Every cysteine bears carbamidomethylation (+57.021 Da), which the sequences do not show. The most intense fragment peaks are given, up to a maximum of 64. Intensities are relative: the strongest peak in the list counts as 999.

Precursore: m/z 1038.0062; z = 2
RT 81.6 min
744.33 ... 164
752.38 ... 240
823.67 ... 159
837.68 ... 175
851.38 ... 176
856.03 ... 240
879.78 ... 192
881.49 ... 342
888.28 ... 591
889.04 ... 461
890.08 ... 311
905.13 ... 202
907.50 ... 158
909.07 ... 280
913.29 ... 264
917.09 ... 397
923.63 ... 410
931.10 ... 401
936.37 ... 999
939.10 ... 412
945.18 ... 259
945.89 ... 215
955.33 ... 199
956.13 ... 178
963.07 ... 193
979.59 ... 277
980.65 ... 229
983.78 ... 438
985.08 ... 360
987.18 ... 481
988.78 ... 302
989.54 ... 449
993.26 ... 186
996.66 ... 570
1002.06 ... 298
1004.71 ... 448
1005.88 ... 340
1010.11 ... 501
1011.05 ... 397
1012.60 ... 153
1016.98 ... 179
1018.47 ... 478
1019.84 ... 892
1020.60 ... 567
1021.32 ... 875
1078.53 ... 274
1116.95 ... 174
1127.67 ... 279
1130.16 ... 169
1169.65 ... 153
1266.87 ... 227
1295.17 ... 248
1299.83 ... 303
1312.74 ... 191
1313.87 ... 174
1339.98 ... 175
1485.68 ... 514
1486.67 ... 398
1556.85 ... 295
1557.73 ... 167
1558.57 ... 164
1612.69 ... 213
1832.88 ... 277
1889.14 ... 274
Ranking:
- NQYLAGDEFTLADLSHLPA (confidence 0.99)
Modifications: none; Formula: C93H139N23O31; Calculated mass: 2074.0007 Da; Bond coverage: 7 of 18; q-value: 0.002
Assigned peaks: b7-H2O+ (744.33); y7+ (752.38); y8+ (823.67); y17++ (917.09); y9+ (936.37); b17++ (945.18); y14+ (1485.68); y14+ M+1 (1486.67); y15+ (1556.85); y15+ M+1 (1557.73); y17+ (1832.88); b17+ (1889.14)

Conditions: The protease here was trypsin. Peptide fragmentation: CID. Fragment masses are of low resolution, good to about 0.5 m/z.